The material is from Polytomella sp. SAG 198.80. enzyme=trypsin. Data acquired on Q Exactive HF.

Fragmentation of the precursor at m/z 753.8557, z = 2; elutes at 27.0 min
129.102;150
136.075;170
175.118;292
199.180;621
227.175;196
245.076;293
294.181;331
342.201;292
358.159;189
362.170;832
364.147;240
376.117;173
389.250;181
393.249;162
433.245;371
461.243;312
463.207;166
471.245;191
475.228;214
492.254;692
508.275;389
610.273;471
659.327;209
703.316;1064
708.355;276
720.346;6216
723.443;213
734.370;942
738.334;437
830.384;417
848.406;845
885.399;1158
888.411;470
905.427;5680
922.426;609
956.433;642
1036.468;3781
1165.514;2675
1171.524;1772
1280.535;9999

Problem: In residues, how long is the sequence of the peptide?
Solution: 13 residues long.

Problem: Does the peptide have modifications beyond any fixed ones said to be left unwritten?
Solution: No, none to report.

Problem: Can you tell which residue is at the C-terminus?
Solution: Arginine (R).

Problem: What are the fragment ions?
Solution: imm Y 136.075 | y1+ 175.118 | a2+ 199.180 | b2+ 227.175 | int(DE) 245.076 | b3+ 342.201 | int(IDE) 358.159 | int(DEM) 376.117 | b4+ 471.245 | y4-NH3+ 475.228 | y4+ 492.254 | y6-NH3+ 703.316 | y6+ 720.346 | y7+ 848.406 | y8+ 905.427 | y9+ 1036.468 | y10+ 1165.514 | y11+ 1280.535

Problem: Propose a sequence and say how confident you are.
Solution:
#1 LIDEMGQPMGPYR (99%)

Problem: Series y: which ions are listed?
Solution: y1, y4, y6, y7, y8, y9, y10 and y11.